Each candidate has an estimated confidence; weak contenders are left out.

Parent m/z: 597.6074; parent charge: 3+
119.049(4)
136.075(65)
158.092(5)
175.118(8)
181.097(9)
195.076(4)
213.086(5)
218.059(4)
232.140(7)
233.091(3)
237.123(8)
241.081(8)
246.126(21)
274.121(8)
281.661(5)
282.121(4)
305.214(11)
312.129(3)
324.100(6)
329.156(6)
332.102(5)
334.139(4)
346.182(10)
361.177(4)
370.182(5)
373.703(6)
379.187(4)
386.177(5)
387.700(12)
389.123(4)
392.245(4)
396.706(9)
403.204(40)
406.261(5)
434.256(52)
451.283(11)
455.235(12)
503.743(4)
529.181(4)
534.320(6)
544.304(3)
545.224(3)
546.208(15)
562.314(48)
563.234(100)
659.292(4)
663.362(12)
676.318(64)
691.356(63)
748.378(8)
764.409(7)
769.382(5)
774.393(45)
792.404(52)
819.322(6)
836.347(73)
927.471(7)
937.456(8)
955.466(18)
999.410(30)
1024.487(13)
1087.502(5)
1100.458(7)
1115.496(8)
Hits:
#1 [TMTpro]-EQETYC[Carbamidomethyl]IC[Carbamidomethyl]GNGR (prob. 99%)
Elemental formula: C66[13C]7H116N20[15N]2O26S2 | Share of listed intensity explained: 84% | Source protein: Alpha-2-macroglobulin (A2M, Q7SIH1) | Taxon: Bos taurus | Neutral mass: 1789.800 Da
Explained peaks:
ion	m/z
y1	175.12
y2	232.14
y3	346.18
y4	403.20
y5	563.23
y5^2	282.12
y6	676.32
y7	836.35
y8	999.41
y9	1100.46
b1	434.26
b2	562.31
b3	691.36
b4	792.40
b5	955.47
b6	1115.50
y1-NH3	158.09
y3-NH3	329.16
y4-NH3	386.18
y5-NH3	546.21
y6-NH3	659.29
y7-NH3	819.32
b2-H2O	544.30
b4-H2O	774.39
b5-H2O	937.46
a1	406.26
a2	534.32
a3	663.36
a4	764.41
a5	927.47
a6	1087.50
int C[Carbamidomethyl]G	218.06
int C[Carbamidomethyl]I-CO	246.13
int C[Carbamidomethyl]I	274.12
int YC[Carbamidomethyl]	324.10
int C[Carbamidomethyl]GN	332.10
int C[Carbamidomethyl]GNG	389.12
immonium Y	136.08
whole tag	305.21

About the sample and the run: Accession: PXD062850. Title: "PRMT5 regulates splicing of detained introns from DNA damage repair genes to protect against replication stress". Biological source: Homo sapiens. Urea lysis, reduction and alkylation, chloroform-methanol precipitation, LysC/trypsin digestion, TMT labelling, basic pH reversed-phase fractionation (96 concatenated to 24, 12 analysed), LC-MS/MS on Orbitrap Eclipse. The sample: material: Merkel cell carcinoma cells. Protein cleavage by trypsin. Data were collected with HCD fragmentation on Orbitrap Eclipse.